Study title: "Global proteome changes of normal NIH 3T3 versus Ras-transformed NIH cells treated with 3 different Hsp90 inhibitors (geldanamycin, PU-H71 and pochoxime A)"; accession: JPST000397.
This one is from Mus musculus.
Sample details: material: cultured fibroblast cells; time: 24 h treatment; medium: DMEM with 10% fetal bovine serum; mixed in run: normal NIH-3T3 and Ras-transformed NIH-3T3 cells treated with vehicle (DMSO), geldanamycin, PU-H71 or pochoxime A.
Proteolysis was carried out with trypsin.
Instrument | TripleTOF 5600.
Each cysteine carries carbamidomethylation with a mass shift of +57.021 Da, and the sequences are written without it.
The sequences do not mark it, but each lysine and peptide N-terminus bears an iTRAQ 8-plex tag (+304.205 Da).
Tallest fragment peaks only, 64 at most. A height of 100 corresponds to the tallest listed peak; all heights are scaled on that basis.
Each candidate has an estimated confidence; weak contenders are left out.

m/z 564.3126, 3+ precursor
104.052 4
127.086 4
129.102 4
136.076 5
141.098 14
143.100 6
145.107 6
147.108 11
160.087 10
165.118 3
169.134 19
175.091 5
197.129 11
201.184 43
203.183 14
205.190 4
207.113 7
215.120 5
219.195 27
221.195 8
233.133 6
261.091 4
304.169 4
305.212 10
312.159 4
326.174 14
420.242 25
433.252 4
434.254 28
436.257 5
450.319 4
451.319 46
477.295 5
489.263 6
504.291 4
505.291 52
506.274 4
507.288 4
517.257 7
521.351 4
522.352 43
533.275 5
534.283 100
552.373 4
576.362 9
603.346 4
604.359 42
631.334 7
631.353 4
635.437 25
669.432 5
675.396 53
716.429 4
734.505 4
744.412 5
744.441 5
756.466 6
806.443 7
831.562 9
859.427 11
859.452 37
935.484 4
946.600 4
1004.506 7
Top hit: EAVAMESFAK - 0.99
Chemical formula: C61[13C]14H123N17[15N]2O22S
Theoretical neutral mass: 1689.9221 Da
Precursor mass error: -3.6 ppm
Intensity explained: 38%
Source protein: T-complex protein 1 subunit beta (Cct2, P80314)
Protein's organism: Mus musculus
Precursor neutral mass: 1689.916 Da
Order not fixed by the main ion series: none
Assigned peaks: 104.05 -> immonium M, 305.21 -> tag ion, 434.25 -> b(1), 451.32 -> y(1), 477.30 -> a(2), 505.29 -> b(2), 522.35 -> y(2), 576.36 -> a(3), 604.36 -> b(3), 669.43 -> y(3), 675.40 -> b(4), 756.47 -> y(4), 806.44 -> b(5), 935.48 -> b(6), 1004.51 -> b(7)-H2O
Probably co-isolated: DNPLDPVLAK, 3+, precursor 564.00. Ions: 534.28 -> b(2), 631.33 -> b(3), 635.44 -> y(3), 734.51 -> y(4), 831.56 -> y(5), 859.45 -> b(5)